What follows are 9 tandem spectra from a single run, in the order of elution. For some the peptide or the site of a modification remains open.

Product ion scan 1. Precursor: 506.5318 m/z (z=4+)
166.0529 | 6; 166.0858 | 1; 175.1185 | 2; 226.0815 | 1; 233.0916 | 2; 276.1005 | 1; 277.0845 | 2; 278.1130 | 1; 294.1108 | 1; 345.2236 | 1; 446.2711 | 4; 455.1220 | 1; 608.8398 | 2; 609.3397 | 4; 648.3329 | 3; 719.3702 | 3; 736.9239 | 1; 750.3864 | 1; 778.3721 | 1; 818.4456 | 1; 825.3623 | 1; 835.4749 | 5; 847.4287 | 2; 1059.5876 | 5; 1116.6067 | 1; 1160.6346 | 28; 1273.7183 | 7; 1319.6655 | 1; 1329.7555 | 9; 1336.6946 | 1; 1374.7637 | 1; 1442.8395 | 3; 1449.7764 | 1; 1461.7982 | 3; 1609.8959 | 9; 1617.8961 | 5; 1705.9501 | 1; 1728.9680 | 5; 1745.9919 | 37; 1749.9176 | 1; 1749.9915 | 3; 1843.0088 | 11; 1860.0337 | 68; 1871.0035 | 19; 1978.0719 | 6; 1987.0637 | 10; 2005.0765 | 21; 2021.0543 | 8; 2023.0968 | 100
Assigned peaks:
- 175.12: y1
- 278.11: b2
- 345.22: y3
- 446.27: y4
- 750.39: b6
- 1059.59: y9
- 1160.63: y10
- 1273.72: y11
- 1319.67: b11-NH3
- 1336.69: b11
- 1374.76: y12
- 1449.78: b12
- 1461.80: y13
- 1617.90: y14
- 1728.97: y15-NH3
- 1745.99: y15
- 1749.92: b15
- 1843.01: y16-NH3
- 1860.03: y16
- 2023.10: parent
Leading candidate: YNKRSTITSREIQTAVR - 99%
Mass error: +0.5 ppm; Measured neutral mass: 2022.098 Da

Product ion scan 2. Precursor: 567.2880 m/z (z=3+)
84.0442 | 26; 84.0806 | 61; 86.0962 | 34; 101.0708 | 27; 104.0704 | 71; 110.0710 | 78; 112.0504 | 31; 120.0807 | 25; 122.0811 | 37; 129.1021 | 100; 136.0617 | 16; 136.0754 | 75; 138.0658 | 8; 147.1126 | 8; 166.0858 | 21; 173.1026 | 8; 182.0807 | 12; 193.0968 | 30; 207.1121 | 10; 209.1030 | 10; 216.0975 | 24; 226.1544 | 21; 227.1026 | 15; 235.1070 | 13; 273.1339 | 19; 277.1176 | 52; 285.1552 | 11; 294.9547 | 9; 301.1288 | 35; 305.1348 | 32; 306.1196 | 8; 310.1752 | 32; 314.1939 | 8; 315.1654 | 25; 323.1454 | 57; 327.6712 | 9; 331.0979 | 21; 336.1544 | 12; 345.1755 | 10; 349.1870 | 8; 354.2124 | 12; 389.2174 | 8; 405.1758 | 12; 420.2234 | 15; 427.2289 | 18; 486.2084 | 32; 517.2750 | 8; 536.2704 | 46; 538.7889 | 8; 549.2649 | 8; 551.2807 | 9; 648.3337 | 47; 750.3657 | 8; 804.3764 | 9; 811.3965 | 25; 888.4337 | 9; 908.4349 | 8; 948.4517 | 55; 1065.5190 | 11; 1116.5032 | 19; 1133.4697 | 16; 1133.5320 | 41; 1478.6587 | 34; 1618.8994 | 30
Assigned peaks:
- 84.04: imm(E-H2O)
- 84.08: imm(K-NH3)
- 101.07: imm(Q)
- 129.10: y1-H2O
- 136.08: imm(Y)
- 147.11: y1
- 310.18: y2
- 536.27: y4
- 750.37: y6
- 1065.52: b9
Leading candidate: TKKSVQYDDVPEYK - 90%
Mass error: -2.5 ppm; Protein's organism: Homo sapiens; Measured neutral mass: 1698.842 Da

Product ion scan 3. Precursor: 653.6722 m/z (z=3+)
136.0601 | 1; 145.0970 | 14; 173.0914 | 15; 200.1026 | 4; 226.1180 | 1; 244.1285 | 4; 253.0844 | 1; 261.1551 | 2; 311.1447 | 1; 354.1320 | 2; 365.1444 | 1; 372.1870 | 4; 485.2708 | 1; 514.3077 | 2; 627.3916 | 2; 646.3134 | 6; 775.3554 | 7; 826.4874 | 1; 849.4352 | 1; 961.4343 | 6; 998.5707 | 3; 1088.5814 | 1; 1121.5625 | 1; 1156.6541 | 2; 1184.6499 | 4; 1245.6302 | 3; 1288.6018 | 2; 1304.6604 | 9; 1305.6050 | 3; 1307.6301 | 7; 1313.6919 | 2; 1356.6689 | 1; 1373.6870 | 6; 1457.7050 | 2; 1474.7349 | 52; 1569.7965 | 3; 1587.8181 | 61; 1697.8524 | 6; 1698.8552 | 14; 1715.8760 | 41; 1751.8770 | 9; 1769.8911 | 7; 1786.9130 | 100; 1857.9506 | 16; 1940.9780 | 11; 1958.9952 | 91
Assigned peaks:
- 145.10: a2
- 173.09: b2
- 200.10: int(AQ)
- 226.12: b3-H2O
- 244.13: b3
- 372.19: b4
- 485.27: b5
- 514.31: int(TQRK)
- 646.31: y6
- 775.36: y7
- 849.44: y14-H2O++
- 961.43: y8
- 998.57: b9
- 1156.65: a10
- 1184.65: b10
- 1245.63: y10
- 1313.69: b11
- 1356.67: y11-NH3
- 1373.69: y11
- 1457.71: y12-NH3
- 1474.73: y12
- 1569.80: y13-H2O
- 1587.82: y13
- 1697.85: y14-H2O
- 1698.86: y14-NH3
- 1715.88: y14
- 1769.89: y15-NH3
- 1786.91: y15
- 1857.95: y16
- 1959.00: parent
Leading candidate: TAAQITQRKWEAAREAE - 99%
Mass error: -1.1 ppm; Protein's organism: Homo sapiens; Measured neutral mass: 1957.995 Da

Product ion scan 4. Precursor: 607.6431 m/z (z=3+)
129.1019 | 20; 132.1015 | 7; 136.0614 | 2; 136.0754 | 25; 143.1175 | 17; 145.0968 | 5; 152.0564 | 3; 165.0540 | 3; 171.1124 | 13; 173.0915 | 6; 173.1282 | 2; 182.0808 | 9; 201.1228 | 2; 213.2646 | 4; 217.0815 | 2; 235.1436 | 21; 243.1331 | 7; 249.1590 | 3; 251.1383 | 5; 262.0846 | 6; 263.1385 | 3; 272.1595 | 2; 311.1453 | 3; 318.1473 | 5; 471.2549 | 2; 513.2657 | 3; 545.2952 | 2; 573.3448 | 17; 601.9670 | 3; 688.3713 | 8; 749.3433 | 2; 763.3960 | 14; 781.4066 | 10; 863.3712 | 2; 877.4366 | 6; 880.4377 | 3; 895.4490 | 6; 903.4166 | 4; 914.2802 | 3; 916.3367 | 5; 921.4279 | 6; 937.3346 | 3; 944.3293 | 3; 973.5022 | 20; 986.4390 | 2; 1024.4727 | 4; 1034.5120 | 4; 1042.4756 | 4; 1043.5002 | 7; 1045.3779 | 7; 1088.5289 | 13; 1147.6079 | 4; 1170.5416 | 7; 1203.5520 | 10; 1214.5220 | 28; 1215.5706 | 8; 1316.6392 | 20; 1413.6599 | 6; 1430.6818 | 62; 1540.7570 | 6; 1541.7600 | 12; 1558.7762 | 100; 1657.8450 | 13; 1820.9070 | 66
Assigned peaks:
- 136.08: imm(Y)
- 143.12: int(GI-CO)
- 171.11: int(GI)
- 235.14: a2
- 263.14: b2
- 471.25: int(KNLD)
- 573.34: y4
- 601.97: parent-NH3+++
- 688.37: y5
- 973.50: y8
- 1088.53: y9
- 1203.55: y10
- 1316.64: y11
- 1413.66: y12-NH3
- 1430.68: y12
- 1540.76: y13-H2O
- 1541.76: y13-NH3
- 1558.78: y13
- 1657.85: y14
- 1820.91: parent
Leading candidate: YVKNLDDGIDDERLR - 99%
Mass error: +0.6 ppm; Measured neutral mass: 1819.907 Da

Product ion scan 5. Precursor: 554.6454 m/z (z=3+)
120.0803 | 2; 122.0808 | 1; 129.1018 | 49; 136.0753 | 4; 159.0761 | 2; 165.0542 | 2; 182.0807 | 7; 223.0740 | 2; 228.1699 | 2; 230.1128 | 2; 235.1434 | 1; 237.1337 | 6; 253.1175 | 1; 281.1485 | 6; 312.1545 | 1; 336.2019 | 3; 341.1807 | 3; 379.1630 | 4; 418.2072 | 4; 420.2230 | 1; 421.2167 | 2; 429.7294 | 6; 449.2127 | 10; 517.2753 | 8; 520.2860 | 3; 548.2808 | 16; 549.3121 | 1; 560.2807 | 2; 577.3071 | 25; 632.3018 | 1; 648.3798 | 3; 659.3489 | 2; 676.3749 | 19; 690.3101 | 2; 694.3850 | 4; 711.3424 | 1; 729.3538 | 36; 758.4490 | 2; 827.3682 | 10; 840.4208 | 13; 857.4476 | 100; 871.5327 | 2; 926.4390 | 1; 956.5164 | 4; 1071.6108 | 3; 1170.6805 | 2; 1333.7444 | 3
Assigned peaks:
- 129.10: y1-H2O
- 136.08: imm(Y)
- 159.08: b2
- 230.11: b3
- 694.39: b14++
- 758.45: y7
- 871.53: y8
- 1071.61: y10
- 1170.68: y11
- 1333.74: y12
Leading candidate: TGAVYVAEIGAKQVQK - 90%
Mass error: -0.3 ppm; Protein's organism: Homo sapiens; Measured neutral mass: 1660.914 Da

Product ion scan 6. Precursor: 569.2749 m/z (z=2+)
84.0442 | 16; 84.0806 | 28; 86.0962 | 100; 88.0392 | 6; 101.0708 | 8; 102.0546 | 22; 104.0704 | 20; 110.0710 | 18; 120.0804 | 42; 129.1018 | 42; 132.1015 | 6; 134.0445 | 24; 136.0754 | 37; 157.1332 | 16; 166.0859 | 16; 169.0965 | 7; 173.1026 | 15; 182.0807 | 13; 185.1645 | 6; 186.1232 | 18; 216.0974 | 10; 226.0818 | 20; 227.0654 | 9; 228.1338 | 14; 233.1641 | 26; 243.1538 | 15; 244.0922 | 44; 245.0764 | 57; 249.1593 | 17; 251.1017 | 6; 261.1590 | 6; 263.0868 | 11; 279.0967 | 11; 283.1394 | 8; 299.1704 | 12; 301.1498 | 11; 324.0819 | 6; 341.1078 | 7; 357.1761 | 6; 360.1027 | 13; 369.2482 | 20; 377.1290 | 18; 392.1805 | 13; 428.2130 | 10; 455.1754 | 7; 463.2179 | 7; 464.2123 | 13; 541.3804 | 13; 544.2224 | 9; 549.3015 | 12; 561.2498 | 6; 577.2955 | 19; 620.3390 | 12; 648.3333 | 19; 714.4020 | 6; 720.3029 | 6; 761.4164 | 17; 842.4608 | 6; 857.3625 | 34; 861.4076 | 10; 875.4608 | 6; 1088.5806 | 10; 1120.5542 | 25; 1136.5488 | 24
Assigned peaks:
- 84.04: imm(E-H2O)
- 84.08: imm(K-NH3)
- 86.10: imm(L/I)
- 88.04: imm(D)
- 102.05: imm(E)
- 134.04: y1
- 136.08: imm(Y)
- 169.10: b2-NH3
- 186.12: b2
- 245.08: y2-H2O
- 263.09: y2
- 283.14: b3-H2O
- 299.17: int(ALN)
- 301.15: b3
- 357.18: int(LNE)
- 360.10: y3-NH3
- 377.13: y3
- 392.18: int(DYI)
- 428.21: int(ALNE)
- 463.22: int(DYIA)
- 464.21: b4
- 544.22: y5-NH3
- 549.30: a5
- 561.25: y5
- 577.30: b5
- 620.34: a6
- 648.33: b6
- 761.42: b7
- 875.46: b8
Leading candidate: GKDYIALNED - 50%; else GKDYLALNED - 50%
The I/L forms fit the peaks equally well.
Measured neutral mass: 1136.535 Da

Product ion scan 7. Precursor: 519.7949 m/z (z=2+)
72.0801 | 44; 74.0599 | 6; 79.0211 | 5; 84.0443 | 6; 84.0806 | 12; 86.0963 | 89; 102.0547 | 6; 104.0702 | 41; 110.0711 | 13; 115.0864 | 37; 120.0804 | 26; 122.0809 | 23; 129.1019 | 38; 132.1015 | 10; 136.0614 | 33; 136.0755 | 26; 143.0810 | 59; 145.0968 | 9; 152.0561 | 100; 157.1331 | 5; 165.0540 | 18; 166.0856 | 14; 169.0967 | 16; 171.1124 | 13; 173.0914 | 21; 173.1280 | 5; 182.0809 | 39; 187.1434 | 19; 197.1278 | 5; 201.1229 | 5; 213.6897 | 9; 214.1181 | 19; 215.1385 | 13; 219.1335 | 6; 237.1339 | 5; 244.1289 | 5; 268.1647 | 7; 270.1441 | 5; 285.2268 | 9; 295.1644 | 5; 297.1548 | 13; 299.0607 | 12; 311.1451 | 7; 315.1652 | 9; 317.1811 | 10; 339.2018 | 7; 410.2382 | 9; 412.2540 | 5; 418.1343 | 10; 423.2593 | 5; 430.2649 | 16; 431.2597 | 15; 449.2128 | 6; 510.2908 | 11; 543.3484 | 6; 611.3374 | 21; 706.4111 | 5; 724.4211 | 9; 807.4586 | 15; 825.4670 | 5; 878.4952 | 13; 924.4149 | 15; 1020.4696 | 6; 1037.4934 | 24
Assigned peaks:
- 74.06: imm(T)
- 84.08: imm(K-NH3)
- 86.10: imm(L/I)
- 115.09: a2
- 136.08: imm(Y)
- 143.08: b2
- 182.08: y1
- 214.12: b3
- 244.13: int(AAT)
- 295.16: y2
- 297.15: b4-H2O
- 315.17: b4
- 317.18: int(TSK)
- 410.24: b5-H2O
- 423.26: y3
- 430.26: int(LTSK)
- 510.29: y4
- 611.34: y5
- 706.41: y6-H2O
- 724.42: y6
- 807.46: y7-H2O
- 825.47: y7
- 878.50: y8-H2O
Leading candidate: AAATLTSKLY - 99%
Mass error: -0.4 ppm; Protein's organism: Homo sapiens; Measured neutral mass: 1037.575 Da

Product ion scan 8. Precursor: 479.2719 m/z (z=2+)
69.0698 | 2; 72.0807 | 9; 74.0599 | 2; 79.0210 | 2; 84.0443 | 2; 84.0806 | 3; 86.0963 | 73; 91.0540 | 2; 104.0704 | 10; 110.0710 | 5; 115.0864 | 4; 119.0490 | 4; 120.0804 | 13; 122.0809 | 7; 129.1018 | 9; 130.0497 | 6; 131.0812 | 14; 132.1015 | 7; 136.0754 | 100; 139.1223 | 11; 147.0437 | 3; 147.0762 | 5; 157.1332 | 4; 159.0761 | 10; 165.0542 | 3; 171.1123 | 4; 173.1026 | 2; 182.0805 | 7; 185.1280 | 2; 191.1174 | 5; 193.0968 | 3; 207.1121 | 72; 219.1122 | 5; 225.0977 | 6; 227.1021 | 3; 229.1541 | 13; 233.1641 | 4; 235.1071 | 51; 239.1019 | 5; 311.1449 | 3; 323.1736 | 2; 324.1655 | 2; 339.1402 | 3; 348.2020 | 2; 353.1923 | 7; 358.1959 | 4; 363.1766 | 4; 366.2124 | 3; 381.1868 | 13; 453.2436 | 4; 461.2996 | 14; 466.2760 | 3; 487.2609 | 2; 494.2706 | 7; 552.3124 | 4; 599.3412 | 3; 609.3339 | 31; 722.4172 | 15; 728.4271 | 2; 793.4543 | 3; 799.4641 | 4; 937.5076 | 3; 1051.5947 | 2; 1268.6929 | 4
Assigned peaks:
- 74.06: imm(T)
- 84.04: imm(E-H2O)
- 86.10: imm(L/I)
- 131.08: a2
- 132.10: y1
- 159.08: b2
- 358.20: y3
- 487.26: b5
- 728.43: y6
- 799.46: y7
Leading candidate: SAATRIPEL - 90%
Mass error: +0.2 ppm; Protein's organism: Homo sapiens; Measured neutral mass: 956.529 Da

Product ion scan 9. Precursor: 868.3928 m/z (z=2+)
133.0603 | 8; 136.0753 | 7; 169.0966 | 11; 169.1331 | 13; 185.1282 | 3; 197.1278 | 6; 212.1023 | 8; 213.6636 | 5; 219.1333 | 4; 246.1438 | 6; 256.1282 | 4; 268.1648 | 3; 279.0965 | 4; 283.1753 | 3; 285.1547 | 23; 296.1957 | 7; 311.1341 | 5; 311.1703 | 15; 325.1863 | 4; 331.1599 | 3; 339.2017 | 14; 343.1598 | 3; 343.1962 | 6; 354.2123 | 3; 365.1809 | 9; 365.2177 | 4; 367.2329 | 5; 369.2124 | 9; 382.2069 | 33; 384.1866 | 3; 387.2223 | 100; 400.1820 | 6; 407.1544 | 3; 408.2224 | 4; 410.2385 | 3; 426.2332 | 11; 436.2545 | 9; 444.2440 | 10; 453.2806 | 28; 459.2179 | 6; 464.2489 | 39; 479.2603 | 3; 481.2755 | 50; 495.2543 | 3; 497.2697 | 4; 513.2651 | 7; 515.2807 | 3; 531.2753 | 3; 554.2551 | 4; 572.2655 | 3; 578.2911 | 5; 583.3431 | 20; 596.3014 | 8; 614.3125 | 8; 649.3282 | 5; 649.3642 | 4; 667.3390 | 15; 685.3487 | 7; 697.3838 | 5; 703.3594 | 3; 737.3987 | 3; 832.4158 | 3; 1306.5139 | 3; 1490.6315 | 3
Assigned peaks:
- 133.06: y1
- 136.08: imm(Y)
- 246.14: y2
- 279.10: b2
- 407.15: b3
- 1306.51: b11
- 1490.63: b13
Leading candidate: YDQSAYDGKDYIALN - 90%
Mass error: -1.5 ppm; Protein's organism: Homo sapiens; Measured neutral mass: 1734.771 Da

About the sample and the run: The study's record names Homo sapiens and Human immunodeficiency virus 1. Recorded for this sample: strain: CD4.221-C*12:02; material: B lymphoblastoid cells; treatment: HIV-1 NL4-3 infection; genotype: virus wild type; time: 3 days post infection; extract: HLA class I peptides (W6/32 immunoprecipitation); fraction: even fraction pool. There was no protease digestion in this experiment. The experiment used Q Exactive HF as its mass spectrometer.